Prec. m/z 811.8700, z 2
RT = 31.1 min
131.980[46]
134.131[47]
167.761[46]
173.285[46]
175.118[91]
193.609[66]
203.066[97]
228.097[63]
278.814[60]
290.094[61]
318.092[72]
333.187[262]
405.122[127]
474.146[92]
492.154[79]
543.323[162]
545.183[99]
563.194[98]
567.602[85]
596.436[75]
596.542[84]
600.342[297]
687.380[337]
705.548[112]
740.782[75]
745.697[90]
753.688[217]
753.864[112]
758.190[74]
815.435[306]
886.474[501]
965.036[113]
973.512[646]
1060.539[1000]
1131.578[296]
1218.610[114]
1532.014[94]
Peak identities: 175.118 [y1 +R]; 333.187 [y3 +GT]; 543.323 [y5 +PL]; 600.342 [y6 +G]; 687.380 [y7 +S]; 815.435 [y8 +Q]; 886.474 [y9 +A]; 973.512 [y10 +S]; 1060.539 [y11 +S]; 1131.578 [y12 +A]; 1218.610 [y13 +S]; 203.066 [b2 +DS]; 318.092 [b3 +D]; 405.122 [b4 +S]; 492.154 [b5 +S]; 563.194 [b6 +A]; 474.146 [b5-H2O]; 545.183 [b6-H2O]; 290.094 [a3]
Candidate: DSDSSASSAQSGPLGTR (0.99)
Mods: none | Theoretical neutral mass: 1621.7180 Da | Precursor mass error: +4.6 ppm | Share of listed intensity explained: 76% | Cleavages seen: 13 of 16 | Protein: GAS2-like protein 1 (GAS2L1, Q99501) | Taxon: Homo sapiens

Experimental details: Sample from Homo sapiens. The data were collected using HCD fragmentation.